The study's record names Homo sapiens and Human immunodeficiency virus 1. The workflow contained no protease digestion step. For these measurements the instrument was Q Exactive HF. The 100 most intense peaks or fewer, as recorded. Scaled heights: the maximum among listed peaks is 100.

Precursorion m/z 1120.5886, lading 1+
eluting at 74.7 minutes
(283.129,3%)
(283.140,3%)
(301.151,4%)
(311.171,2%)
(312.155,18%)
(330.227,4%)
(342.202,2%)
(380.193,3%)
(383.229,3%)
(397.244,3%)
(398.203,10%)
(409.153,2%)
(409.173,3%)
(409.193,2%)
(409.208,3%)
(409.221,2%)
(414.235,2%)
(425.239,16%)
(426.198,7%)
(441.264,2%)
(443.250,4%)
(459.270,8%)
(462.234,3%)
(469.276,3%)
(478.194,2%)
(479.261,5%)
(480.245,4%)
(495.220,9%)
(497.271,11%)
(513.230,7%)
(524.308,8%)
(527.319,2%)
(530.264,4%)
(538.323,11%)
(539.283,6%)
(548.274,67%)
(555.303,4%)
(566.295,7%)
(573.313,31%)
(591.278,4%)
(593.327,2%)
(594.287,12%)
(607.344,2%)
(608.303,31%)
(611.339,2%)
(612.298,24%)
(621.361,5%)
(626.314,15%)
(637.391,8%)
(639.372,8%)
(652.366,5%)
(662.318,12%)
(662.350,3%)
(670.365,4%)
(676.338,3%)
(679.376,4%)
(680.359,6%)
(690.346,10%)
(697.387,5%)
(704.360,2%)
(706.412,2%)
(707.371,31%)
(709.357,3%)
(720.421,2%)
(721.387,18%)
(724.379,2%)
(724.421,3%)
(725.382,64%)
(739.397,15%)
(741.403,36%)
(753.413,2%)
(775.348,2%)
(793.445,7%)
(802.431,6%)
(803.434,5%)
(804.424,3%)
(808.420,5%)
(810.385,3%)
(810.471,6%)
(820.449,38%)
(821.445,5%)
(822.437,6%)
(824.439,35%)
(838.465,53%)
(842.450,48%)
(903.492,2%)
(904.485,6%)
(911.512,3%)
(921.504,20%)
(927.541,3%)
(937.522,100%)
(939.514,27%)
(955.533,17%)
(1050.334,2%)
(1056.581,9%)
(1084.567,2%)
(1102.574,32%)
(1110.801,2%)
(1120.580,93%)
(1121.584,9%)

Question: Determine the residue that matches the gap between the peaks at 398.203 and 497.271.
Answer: Taking the difference yields 99.068, in agreement with valine (V), residue mass 99.068.

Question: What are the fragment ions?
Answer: 283.129 [y2], 820.449 [y7], 301.151 [b3], 398.203 [b4], 497.271 [b5], 612.298 [b6], 725.382 [b7], 838.465 [b8], 939.514 [b9], 802.431 [y7-H2O], 479.261 [b5-H2O], 480.245 [b5-NH3], 594.287 [b6-H2O], 707.371 [b7-H2O], 921.504 [b9-H2O], 469.276 [a5], 697.387 [a7], 810.471 [a8], 1102.574 [p-H2O], 1120.580 [p], 311.171 [internal NPV], 312.155 [internal PVD], 342.202 [internal DIL], 425.239 [internal PVDI], 426.198 [internal NPVD], 443.250 [internal DILT], 538.323 [internal PVDIL], 639.372 [internal PVDILT], 803.434 [y7-H2O iso1], 821.445 [y7 iso1], 1121.584 [p iso1]

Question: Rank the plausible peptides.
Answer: VSNPVDILTY, 0.99

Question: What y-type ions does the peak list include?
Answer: y2 and y7.

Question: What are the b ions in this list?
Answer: b3, b4, b5, b6, b7, b8 and b9.

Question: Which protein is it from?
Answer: L-lactate dehydrogenase C chain (LDHC, P07864, Homo sapiens), residues 136 to 145; it is shared, with other genes numbering 3.

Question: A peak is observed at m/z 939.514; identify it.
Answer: m/z 939.514 corresponds to b9, i.e. the first 9 residues (VSNPVDILT), charge 1+.